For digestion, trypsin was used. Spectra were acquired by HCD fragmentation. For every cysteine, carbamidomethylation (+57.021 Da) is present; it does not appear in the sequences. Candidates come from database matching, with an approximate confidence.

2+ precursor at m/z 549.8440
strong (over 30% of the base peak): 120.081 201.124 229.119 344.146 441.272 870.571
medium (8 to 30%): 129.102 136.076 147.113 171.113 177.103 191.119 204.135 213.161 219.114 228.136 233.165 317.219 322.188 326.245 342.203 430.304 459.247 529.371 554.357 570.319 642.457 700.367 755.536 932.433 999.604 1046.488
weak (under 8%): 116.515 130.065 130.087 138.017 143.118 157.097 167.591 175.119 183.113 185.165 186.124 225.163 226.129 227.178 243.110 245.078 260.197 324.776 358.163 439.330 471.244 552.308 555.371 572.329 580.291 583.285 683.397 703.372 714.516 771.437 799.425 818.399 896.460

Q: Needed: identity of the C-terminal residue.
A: K, lysine.

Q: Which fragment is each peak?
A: 147.113 [y1]; 204.135 [y2]; 317.219 [y3]; 430.304 [y4]; 529.371 [y5]; 642.457 [y6]; 755.536 [y7]; 870.571 [y8]; 999.604 [y9]; 229.119 [b2]; 344.146 [b3]; 570.319 [b5]; 129.102 [y1-H2O]; 130.087 [y1-NH3]; 186.124 [y2-H2O]; 552.308 [b5-H2O]; 201.124 [a2]; 185.165 [int. IV-CO]; 213.161 [int. IV]; 227.178 [int. LI]; 245.078 [int. ED]; 326.245 [int. LIV]; 342.203 [int. DLI]; 358.163 [int. EDL]; 439.330 [int. LIVL]; 441.272 [int. DLIV]; 471.244 [int. EDLI]

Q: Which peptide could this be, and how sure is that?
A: VEDLIVLLGK 99%
Likely co-fragmented peptide: IGVAFLNNDMLHFR, charge 3, m/z 549.62; its peaks: 171.113 [b2]; 175.119 [y1]; 322.188 [y2]; 459.247 [y3]; 572.329 [y4]; 703.372 [y5]; 818.399 [y6]; 1046.488 [y8]